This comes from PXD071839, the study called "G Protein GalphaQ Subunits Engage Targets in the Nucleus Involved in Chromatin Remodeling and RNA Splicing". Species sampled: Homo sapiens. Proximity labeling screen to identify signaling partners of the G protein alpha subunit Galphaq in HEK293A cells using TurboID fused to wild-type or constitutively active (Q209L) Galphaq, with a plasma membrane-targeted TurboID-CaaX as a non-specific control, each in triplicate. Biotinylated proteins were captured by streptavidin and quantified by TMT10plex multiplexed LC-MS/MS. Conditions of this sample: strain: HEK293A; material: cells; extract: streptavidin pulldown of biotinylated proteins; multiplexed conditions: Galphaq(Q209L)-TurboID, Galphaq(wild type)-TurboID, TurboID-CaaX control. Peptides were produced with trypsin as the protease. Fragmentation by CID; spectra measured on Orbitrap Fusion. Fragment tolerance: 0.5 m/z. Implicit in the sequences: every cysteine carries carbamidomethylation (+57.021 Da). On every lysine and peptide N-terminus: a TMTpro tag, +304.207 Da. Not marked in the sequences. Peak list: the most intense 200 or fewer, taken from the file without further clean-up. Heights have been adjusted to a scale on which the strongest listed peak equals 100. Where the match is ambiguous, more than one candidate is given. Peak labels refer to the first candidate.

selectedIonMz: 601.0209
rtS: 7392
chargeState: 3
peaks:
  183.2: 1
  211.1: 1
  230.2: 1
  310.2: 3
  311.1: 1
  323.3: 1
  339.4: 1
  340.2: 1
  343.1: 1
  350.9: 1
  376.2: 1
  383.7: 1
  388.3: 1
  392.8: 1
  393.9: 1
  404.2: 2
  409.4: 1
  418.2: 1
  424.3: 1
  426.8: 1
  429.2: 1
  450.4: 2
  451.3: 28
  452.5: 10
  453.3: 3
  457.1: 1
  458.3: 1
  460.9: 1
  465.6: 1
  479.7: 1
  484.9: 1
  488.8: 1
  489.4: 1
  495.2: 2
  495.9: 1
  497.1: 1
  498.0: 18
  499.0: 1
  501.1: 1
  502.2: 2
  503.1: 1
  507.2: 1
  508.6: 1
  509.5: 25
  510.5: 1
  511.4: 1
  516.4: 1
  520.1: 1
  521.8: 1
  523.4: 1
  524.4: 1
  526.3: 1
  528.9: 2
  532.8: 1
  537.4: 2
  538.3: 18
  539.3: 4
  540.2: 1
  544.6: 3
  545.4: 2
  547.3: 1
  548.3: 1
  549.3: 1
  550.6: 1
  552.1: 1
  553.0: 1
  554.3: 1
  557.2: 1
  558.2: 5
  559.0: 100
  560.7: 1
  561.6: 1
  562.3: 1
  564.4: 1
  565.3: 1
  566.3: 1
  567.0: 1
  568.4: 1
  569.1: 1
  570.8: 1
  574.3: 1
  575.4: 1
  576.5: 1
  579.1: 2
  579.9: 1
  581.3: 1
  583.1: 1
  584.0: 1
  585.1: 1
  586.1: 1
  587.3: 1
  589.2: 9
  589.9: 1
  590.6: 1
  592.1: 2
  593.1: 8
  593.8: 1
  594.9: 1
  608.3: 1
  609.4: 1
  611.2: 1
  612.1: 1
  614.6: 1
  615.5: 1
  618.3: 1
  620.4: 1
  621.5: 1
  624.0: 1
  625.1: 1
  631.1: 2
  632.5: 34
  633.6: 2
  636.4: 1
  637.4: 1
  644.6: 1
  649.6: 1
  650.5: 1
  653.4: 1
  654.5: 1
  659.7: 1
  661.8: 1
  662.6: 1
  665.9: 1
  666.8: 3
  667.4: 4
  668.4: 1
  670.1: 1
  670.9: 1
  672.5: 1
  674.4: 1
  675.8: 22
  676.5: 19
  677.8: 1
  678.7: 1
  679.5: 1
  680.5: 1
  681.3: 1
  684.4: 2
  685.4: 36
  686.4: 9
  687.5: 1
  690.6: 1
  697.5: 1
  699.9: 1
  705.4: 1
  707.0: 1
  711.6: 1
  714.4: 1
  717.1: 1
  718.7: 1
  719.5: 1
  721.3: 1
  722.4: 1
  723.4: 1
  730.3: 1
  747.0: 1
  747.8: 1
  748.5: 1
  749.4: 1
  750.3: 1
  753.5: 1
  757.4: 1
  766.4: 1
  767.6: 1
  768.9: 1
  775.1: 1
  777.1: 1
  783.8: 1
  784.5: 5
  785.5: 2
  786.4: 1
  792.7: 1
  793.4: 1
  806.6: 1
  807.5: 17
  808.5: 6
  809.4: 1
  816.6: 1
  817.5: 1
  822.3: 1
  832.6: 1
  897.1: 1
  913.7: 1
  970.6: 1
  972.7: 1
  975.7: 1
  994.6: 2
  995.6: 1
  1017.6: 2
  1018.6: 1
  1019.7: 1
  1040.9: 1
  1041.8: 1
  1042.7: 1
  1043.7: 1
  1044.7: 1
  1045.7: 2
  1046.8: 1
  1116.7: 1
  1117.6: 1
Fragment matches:
451.3  y1
538.3  y2
685.4  y3
784.5  y4
498.0  y6^2
807.5  b5
509.5  b7^2
559.0  b8^2
632.5  b9^2
675.8  b10^2
539.3  y2 M+1
686.4  y3 M+1
785.5  y4 M+1
808.5  b5 M+1
Proposed peptide: ATMAQPLVFSK
Estimated confidence: firm
Modifications: only the fixed ones
Calculated mass: 1800.0465 Da
Precursor mass error: -3.1 ppm
Intensity explained: 63%
Bond coverage: 5 of 10
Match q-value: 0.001
Source protein: KN motif and ankyrin repeat domain-containing protein 1 (KANK1, Q14678)
Position in protein: 504-514
Precursor neutral mass: 1800.041 Da
Order taken from the database: A1-Q5, P6-L7